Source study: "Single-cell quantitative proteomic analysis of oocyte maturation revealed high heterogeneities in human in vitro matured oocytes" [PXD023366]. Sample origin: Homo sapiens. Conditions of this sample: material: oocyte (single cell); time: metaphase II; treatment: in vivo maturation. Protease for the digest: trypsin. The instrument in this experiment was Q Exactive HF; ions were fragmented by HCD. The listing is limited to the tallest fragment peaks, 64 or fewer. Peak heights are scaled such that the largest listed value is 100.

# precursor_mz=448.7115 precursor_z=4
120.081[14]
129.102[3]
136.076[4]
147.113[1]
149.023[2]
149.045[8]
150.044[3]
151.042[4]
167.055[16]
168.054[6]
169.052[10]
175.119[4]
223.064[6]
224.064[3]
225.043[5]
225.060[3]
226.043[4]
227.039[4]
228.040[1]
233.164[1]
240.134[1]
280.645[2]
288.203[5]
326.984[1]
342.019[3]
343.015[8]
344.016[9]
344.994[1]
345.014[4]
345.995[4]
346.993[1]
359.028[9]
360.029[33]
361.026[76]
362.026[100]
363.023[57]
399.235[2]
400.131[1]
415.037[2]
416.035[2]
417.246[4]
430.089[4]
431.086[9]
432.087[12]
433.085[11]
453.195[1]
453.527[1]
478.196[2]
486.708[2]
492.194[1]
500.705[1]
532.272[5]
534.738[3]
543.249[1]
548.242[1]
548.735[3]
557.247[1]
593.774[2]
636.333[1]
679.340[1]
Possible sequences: {"QKEGYGDALLFDELR with a calcium ion in place of two protons (+37.947 Da); the site is not settled": "tentative, 40%", "something unlisted": "tentative, 60%"}
Measured neutral mass: 1790.817 Da
Fragment annotation: 120.08 [b2-H2O²⁺] | 288.20 [y2] | 532.27 [y4] | 175.12 [y1] | 136.08 [imm Y] | 417.25 [y3] | 548.74 [b10-NH3²⁺] | 399.24 [y3-H2O] | 593.77 [y10²⁺] | 400.13 [b7-NH3²⁺] | 492.19 [b9-NH3²⁺] | 557.25 [b10²⁺] | 500.71 [b9²⁺] | 679.34 [y5] | 240.13 [b2-NH3] | 548.24 [b10-H2O²⁺]